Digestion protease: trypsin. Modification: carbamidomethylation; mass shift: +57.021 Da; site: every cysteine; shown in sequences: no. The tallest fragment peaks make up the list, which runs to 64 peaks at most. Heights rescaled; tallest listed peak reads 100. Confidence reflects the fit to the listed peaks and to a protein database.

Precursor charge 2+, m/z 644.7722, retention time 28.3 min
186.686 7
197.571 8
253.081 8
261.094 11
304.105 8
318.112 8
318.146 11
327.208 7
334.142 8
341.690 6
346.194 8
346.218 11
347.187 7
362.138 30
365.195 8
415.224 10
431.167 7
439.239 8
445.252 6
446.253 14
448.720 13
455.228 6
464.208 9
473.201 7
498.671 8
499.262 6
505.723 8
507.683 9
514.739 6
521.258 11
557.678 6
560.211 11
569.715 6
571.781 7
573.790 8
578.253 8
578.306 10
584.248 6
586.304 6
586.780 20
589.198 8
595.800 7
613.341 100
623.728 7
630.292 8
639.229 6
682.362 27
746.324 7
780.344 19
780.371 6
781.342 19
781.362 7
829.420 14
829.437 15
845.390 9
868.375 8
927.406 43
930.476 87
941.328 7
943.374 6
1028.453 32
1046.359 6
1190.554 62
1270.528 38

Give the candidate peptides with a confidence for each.
METFS[Phospho]PAVGNR
Posterior probability: 99%

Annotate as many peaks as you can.
445.252 (y4), 613.341 (y6), 780.344 (y7), 927.406 (y8), 464.208 (y8 2+), 1028.453 (y9), 514.739 (y9 2+), 261.094 (b2), 362.138 (b3), 943.374 (b8), 499.262 (y5-NH3), 682.362 (y7-H3PO4), 341.690 (y7-H3PO4 2+), 829.437 (y8-H3PO4), 415.224 (y8-H3PO4 2+), 930.476 (y9-H3PO4), 505.723 (y9-H2O 2+), 746.324 (b7-H3PO4), 845.390 (b8-H3PO4), 334.142 (a3), 781.342 (y7 M+1)

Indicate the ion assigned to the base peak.
m/z: 613.341 | Ion: y6 | Description: the last 6 residues (PAVGNR), charge 1+

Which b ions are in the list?
b2, b3 and b8.